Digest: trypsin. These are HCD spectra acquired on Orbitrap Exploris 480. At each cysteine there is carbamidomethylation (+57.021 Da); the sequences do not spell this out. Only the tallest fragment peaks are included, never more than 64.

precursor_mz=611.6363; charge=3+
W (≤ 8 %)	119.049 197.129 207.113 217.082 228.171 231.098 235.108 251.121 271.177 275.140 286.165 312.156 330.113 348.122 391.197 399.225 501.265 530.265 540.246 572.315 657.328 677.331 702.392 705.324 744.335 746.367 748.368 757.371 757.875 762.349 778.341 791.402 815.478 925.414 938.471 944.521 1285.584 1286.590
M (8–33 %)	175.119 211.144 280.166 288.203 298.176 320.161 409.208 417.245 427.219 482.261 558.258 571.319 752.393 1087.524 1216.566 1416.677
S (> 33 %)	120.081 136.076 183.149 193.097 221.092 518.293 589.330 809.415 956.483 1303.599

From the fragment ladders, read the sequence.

Given a precursor m/z of 611.6363 and a charge of 3+, the neutral mass equals 1831.887 Da.

The y series is read from the C-terminus and starts from water plus a proton (19.018):
y1 175.119: +156.101 = R
y2 288.203: +113.084 = L/I
y3 417.245: +129.042 = E
y4 518.293: +101.048 = T
y5 589.330: +71.037 = A
y6 752.393: +163.063 = Y
y7 809.415: +57.022 = G
y8 956.483: +147.068 = F
y9 1087.524: +131.041 = M
y10 1216.566: +129.042 = E
y11 1303.599: +87.033 = S
End of the y ladder to MH+: 529.30 = a gap, not read here

Starting from a proton (1.007), the b series reads from the N-terminus:
b2 221.092: +220.085 = a gap, perhaps G + Y
b3 320.161: +99.069 = V
b ion 746.367: +426.206 = a gap, not read here

Between the cleavages of b 320.161 and y 1303.599, by the precursor mass: 210.14 = a gap, perhaps L/I + P

Partial sequence: <220.085>V<210.14>SEMFGYATELR. Any L could be I.

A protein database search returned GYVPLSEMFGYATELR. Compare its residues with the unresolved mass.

220.085: GY, 220.085 by calculation
210.14: PL, 210.137 by calculation
Whole peptide: calculated 1831.881 Da, measured 1831.887.

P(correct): 0.99
Interpreted peaks: {"120.08": "F immonium", "136.08": "Y immonium", "175.12": "y1", "183.15": "internal PL-CO", "193.10": "a2", "197.13": "internal VP", "207.11": "internal YA-CO", "211.14": "internal PL", "217.08": "internal SE", "221.09": "b2", "231.10": "internal TE", "235.11": "internal YA", "271.18": "y2-NH3", "280.17": "internal PLS-H2O", "286.17": "y5-H2O++", "288.20": "y2", "298.18": "internal PLS", "320.16": "b3", "330.11": "internal SEM-H2O", "348.12": "internal SEM", "417.25": "y3", "427.22": "internal PLSE", "501.27": "y4-NH3", "518.29": "y4", "558.26": "internal PLSEM", "571.32": "y5-H2O", "589.33": "y5", "705.32": "internal PLSEMF", "746.37": "b7", "748.37": "y13-H2O++", "752.39": "y6", "757.37": "y13++", "757.88": "y13++ isotope", "791.40": "y7-H2O", "809.42": "y7", "938.47": "y8-H2O", "956.48": "y8", "1087.52": "y9", "1216.57": "y10", "1285.58": "y11-H2O", "1286.59": "y11-H2O isotope", "1303.60": "y11"}